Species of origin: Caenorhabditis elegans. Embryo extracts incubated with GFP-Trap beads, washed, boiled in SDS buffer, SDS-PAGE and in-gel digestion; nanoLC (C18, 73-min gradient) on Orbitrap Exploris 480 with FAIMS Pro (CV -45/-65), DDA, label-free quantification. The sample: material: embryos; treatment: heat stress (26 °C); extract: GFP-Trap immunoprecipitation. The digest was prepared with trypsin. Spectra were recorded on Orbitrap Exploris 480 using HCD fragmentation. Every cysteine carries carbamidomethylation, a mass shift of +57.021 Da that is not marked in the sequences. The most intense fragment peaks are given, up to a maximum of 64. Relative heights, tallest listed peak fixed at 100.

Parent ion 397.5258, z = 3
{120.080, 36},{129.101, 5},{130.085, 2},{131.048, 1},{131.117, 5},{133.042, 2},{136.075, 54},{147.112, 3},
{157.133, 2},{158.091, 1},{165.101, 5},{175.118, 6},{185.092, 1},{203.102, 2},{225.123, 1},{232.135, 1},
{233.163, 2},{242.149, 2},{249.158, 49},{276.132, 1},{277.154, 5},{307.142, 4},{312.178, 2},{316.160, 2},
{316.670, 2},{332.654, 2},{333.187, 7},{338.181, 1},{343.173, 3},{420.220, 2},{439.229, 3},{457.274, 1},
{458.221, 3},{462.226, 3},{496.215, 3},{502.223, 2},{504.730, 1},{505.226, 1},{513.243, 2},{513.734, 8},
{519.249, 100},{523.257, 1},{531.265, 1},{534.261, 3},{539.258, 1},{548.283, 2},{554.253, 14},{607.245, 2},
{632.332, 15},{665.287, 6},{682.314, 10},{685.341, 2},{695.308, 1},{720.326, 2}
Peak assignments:
  120.080 imm(F)
  129.101 y1-H2O
  130.085 y1-NH3
  133.042 imm(C(cam))
  147.112 y1
  276.132 b2
  307.142 y2
  343.173 y5(2+)
  420.220 y3
  458.221 y7(2+)
  513.243 y8-H2O(2+)
  513.734 y8-NH3(2+)
  548.283 y4
  685.341 y5
Plausible peptides:
  FQTEHQICK, very strong, 99%
Modifications: only the fixed ones; Elemental formula: C51H79N15O16S; Calculated monoisotopic mass: 1189.5550 Da; Mass error: +0.5 ppm; Bond coverage: 6 of 8; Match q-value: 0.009; Species: Caenorhabditis elegans; Observed mass: 1189.556 Da; Order not fixed by the main ion series: F1-Q2, T3-E4